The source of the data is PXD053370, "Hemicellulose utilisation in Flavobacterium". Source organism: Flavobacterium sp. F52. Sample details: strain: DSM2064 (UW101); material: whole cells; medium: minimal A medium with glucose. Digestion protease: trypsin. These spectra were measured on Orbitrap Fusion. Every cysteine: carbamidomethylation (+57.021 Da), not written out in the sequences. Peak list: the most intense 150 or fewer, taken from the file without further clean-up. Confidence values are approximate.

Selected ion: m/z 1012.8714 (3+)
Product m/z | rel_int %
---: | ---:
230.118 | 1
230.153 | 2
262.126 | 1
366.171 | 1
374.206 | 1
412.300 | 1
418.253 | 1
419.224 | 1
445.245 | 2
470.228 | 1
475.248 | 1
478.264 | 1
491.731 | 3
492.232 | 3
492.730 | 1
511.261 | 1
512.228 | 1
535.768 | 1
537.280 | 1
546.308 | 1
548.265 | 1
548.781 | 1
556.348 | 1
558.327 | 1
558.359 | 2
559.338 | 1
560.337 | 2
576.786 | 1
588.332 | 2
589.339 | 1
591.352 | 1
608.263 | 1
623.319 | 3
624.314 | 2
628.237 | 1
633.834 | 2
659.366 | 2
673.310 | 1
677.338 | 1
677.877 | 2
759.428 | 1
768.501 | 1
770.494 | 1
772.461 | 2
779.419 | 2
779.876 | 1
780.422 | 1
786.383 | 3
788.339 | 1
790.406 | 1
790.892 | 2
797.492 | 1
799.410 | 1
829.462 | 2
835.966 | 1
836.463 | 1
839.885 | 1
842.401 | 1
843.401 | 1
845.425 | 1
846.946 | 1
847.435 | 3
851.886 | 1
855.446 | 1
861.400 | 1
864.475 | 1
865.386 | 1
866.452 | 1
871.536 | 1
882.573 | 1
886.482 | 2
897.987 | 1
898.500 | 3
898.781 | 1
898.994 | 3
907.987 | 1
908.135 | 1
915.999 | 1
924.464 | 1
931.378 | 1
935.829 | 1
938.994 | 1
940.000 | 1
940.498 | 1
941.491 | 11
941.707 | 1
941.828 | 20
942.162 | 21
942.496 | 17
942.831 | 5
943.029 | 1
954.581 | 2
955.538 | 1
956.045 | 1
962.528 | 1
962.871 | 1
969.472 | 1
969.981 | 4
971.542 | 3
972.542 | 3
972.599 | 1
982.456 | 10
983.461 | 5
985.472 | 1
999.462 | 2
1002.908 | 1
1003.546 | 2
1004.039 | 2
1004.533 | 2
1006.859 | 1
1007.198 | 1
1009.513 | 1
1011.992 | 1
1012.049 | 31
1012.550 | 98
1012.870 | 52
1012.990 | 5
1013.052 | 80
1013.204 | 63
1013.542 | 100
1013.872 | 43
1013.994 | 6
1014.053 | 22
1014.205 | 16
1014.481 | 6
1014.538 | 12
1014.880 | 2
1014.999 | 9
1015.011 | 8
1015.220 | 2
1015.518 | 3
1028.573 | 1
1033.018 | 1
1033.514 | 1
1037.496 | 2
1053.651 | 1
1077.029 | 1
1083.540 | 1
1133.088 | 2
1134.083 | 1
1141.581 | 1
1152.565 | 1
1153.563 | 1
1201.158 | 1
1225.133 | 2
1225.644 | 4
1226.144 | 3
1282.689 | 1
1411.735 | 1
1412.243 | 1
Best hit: TLPYIALVTKPGVTMADLGIPDDNEHKK [very likely]
Calculated monoisotopic mass: 3035.6002 Da
Precursor error: -2.6 ppm
Intensity explained: 48%
Backbone bonds with an ion: 12 of 27
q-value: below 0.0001
Peak identities: 982.456 y8 | 491.731 y8++ | 548.265 y9++ | 1152.565 y10 | 576.786 y10++ | 842.401 y15++ | 1033.018 y19++ | 1083.540 y20++ | 1133.088 y21++ | 1225.133 y23++ | 1411.735 y26++ | 941.491 y26+++ | 475.248 b4 | 588.332 b5 | 659.366 b6 | 772.461 b7 | 871.536 b8 | 886.482 b17++ | 943.029 b18++ | 971.542 b19++ | 624.314 y11-H2O++ | 954.581 b9-H2O | 962.528 b19-H2O++ | 1006.859 precursor-H2O+++ | 1012.870 precursor+++ | 374.206 internal LPY | 445.245 internal PYIA | 558.327 internal PYIAL | 492.232 y8++ isotope | 492.730 y8++ 2nd isotope | 589.339 b5 isotope | 941.828 y26+++ isotope | 942.162 y26+++ 2nd isotope | 942.496 y26+++ 3rd isotope | 983.461 y8 isotope | 1007.198 precursor-H2O+++ isotope | 1013.204 precursor+++ isotope | 1013.542 precursor+++ 2nd isotope | 1013.872 precursor+++ 3rd isotope | 1033.514 y19++ isotope | 1153.563 y10 isotope | 1225.644 y23++ isotope | 1226.144 y23++ 2nd isotope | 1412.243 y26++ isotope